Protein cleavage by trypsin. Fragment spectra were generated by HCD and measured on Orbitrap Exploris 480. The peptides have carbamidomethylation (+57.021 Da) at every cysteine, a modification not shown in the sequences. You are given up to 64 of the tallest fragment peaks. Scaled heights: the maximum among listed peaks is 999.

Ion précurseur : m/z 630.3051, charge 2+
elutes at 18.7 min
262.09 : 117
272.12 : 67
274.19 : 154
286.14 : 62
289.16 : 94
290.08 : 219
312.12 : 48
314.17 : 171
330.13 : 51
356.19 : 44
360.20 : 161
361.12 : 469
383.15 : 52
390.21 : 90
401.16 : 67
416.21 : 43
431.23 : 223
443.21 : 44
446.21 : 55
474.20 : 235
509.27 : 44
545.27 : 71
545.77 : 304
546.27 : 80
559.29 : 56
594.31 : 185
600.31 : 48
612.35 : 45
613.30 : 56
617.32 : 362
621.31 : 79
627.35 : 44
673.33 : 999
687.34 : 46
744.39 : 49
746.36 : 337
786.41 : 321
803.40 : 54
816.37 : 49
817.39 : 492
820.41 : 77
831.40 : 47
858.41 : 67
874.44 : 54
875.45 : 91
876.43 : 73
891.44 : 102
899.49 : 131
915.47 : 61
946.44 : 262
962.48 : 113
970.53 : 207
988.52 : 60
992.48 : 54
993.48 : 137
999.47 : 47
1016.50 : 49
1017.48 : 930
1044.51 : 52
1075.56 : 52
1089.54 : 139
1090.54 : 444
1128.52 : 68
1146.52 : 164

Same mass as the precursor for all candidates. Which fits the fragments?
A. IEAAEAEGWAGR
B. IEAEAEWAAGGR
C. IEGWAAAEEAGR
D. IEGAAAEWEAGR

Answer: B
How many b and y ions does each candidate match? 6 for A, 11 for B, 2 for C and 2 for D.

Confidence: 0.99
Matched peaks:
| m/z | ion |
|---|---|
| 1017.48 | y10+ |
| 817.39 | y8+ |
| 617.32 | y6+ |
| 746.36 | y7+ |
| 946.44 | y9+ |
| 431.23 | y5+ |
| 314.17 | b3+ |
| 1146.52 | y11+ |
| 360.20 | y4+ |
| 289.16 | y3+ |
| 1128.52 | y11-H2O+ |
| 401.16 | int EAEA |
| 272.12 | int AEA |
| 330.13 | int EAE |
| 312.12 | int EAE-H2O |
| 999.47 | y10-H2O+ |
| 443.21 | b4+ |